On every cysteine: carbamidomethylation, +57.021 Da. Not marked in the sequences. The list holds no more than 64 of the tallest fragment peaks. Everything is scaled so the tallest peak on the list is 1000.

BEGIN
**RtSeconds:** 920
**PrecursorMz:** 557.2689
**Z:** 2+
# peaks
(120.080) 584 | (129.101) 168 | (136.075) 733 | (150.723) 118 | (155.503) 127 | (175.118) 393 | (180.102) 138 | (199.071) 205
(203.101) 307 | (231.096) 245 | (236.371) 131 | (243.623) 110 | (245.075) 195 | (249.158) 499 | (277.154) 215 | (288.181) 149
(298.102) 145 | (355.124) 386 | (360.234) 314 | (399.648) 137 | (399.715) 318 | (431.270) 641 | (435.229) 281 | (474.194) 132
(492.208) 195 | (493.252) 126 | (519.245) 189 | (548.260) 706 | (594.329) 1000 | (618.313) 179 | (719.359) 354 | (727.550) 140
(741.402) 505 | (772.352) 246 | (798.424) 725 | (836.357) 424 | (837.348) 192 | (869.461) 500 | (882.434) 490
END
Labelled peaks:
  175.118 y1
  360.234 y3
  431.270 y4
  594.329 y5
  741.402 y6
  798.424 y7
  399.715 y7(2+)
  869.461 y8
  435.229 y8(2+)
  245.075 b2
  298.102 b3-H2O
  355.124 b4-H2O
  548.260 parent-H2O(2+)
  120.080 imm F
  136.075 imm Y
Top candidate: EDAGFYAGKR
Certainty: secure, 99%
Alternative assignments: none found
Mods: none
Elemental formula: C49H72N14O16
Monoisotopic mass: 1112.5251 Da
Matched intensity: 59%
Bond coverage: 7 of 9
Source protein: Large ribosomal subunit protein eL33 (rpl-35A, P49180)
Location: 50-59
Organism: Caenorhabditis elegans
Observed mass: 1112.523 Da
Residues whose order the peaks leave open: E1-D2, G8-K9

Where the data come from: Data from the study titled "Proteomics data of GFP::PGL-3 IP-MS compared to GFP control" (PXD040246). The sample analysed here came from Caenorhabditis elegans. Experimental condition: material: embryos; treatment: heat stress (26 °C); extract: GFP-Trap immunoprecipitation. Proteolysis was carried out with trypsin. Instrument used: Orbitrap Exploris 480. Fragmentation used: HCD.